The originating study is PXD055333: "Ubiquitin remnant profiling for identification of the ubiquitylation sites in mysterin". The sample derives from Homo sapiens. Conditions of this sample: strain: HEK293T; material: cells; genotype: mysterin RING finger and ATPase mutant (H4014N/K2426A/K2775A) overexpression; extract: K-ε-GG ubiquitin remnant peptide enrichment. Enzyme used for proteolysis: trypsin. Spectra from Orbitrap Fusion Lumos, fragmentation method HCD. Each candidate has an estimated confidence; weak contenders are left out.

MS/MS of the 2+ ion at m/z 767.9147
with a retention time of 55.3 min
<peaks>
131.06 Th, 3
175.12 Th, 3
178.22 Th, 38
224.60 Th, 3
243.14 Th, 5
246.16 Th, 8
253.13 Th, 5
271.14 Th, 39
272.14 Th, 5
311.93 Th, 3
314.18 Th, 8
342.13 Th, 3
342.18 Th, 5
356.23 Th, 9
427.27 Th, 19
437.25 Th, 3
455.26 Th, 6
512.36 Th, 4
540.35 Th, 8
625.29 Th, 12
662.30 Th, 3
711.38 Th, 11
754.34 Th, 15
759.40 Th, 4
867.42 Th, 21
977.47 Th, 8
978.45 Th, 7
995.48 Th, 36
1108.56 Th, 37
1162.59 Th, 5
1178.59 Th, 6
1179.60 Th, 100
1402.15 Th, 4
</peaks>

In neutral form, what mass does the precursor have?
Neutral mass: 1533.815 Da; formula: (m/z − 1.00728) × 2.

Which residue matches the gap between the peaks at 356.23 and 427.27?
It works out to 71.04, which fits alanine (A) (residue mass 71.04).

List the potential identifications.
IK[GG]AIQLEYSEAR (confidence 0.99)

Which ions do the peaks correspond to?
175.12,y1
246.16,y2
625.29,y5
754.34,y6
867.42,y7
995.48,y8
1108.56,y9
1179.60,y10
711.38,y11^2
356.23,b2
427.27,b3
540.35,b4
977.47,y8-H2O
978.45,y8-NH3
512.36,a4
759.40,precursor-NH3^2
314.18,internal K[GG]A

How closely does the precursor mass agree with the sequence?
A theoretical m/z of 767.9148 puts the error at -0.2 ppm.

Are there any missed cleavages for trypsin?
Zero.

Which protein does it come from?
26S proteasome non-ATPase regulatory subunit 3 (PSMD3, O43242), residues 295 to 306.